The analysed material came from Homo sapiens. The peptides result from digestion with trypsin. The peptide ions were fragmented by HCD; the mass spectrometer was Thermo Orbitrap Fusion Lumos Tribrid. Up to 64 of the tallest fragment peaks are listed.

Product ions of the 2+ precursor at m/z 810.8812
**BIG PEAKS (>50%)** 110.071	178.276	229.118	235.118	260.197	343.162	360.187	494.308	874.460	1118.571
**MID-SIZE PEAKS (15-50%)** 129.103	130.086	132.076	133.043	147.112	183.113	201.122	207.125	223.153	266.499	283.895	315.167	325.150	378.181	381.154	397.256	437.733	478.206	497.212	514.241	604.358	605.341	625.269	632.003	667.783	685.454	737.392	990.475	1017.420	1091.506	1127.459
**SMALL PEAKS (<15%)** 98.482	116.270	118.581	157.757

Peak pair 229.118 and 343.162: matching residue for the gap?
Subtraction gives 114.044, which matches the residue mass of asparagine (N) (114.043).

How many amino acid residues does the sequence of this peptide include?
The peptide has 13 residues.

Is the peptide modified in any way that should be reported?
Yes (carbamidomethylation on C4).

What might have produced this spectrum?
- LDNC(+57.02)PFHDQPHLK: confident, 99%

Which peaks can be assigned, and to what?
imm(H) = 110.071 | y1-H2O = 129.103 | y1-NH3 = 130.086 | imm(C(cam)) = 133.043 | y1 = 147.112 | a2 = 201.122 | internal PH-CO = 207.125 | b2 = 229.118 | internal PH = 235.118 | y2 = 260.197 | a3 = 315.167 | b3-H2O = 325.150 | b3 = 343.162 | internal HDQ = 381.154 | y3 = 397.256 | y7++ = 437.733 | internal HDQP = 478.206 | y4 = 494.308 | internal PFHD = 497.212 | y5-NH3 = 605.341 | internal PFHDQ = 625.269 | y6 = 737.392 | y7 = 874.460 | y9 = 1118.571 | b9 = 1127.459

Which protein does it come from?
Cystatin-C (CST3, P01034), residues 106 to 118.

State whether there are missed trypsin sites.
Missed sites: 0.

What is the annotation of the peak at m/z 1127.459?
Peak at m/z 1127.459, assigned b9: the first 9 residues (LDNCPFHDQ), charge 1+.

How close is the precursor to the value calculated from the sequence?
Theory gives m/z 810.8830; the error is then -2.2 ppm.